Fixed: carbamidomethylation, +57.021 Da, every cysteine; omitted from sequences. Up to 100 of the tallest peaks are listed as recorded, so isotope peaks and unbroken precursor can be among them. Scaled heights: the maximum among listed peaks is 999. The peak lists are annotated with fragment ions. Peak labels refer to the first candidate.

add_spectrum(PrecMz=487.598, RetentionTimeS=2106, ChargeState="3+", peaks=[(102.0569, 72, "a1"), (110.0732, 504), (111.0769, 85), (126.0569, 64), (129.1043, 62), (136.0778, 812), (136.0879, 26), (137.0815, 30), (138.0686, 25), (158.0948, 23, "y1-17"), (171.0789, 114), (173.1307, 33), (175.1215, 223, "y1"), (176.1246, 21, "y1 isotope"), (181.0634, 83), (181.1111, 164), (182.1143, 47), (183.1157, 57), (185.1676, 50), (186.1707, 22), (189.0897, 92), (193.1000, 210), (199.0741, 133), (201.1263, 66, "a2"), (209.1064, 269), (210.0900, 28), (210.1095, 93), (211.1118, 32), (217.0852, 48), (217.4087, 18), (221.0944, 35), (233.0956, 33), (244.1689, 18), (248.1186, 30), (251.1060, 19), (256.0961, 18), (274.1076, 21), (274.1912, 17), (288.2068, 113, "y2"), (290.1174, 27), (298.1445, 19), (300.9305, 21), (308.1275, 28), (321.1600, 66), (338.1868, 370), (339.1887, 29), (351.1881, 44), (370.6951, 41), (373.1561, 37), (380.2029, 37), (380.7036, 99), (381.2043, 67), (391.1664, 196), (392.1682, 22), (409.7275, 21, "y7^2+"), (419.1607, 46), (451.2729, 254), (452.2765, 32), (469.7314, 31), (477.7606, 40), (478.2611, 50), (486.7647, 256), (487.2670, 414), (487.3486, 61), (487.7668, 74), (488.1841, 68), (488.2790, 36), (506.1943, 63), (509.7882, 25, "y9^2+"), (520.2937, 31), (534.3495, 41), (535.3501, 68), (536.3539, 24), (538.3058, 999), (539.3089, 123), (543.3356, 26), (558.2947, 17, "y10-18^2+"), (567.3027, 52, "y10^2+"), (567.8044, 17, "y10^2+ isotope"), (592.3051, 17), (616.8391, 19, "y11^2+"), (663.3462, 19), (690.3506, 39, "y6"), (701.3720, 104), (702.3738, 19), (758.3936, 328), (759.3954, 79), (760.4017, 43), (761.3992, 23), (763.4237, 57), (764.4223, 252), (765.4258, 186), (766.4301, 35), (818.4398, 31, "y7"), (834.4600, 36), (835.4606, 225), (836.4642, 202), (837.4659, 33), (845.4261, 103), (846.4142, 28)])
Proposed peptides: {"EVVDTVKTEGDLR": "highly likely"}
Modified residues: none | Molecular formula: C61H105N17O24 | Matched intensity: 8% | From protein: Small ribosomal subunit protein uS13 (rpsM, A0A1D2JVK1) | Location: 58-70 | Residues whose order the peaks leave open: E1-V2, T5-V6, T8-D11

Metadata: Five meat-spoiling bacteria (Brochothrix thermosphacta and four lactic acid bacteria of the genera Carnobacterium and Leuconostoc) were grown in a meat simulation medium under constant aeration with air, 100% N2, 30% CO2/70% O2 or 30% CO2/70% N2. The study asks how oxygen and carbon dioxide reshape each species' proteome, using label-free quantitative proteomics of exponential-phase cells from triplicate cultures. Sample conditions: material: bacterial cells; medium: meat simulation medium; time: exponential growth phase. The proteins had been digested by trypsin. Setup: Q Exactive HF-X, HCD.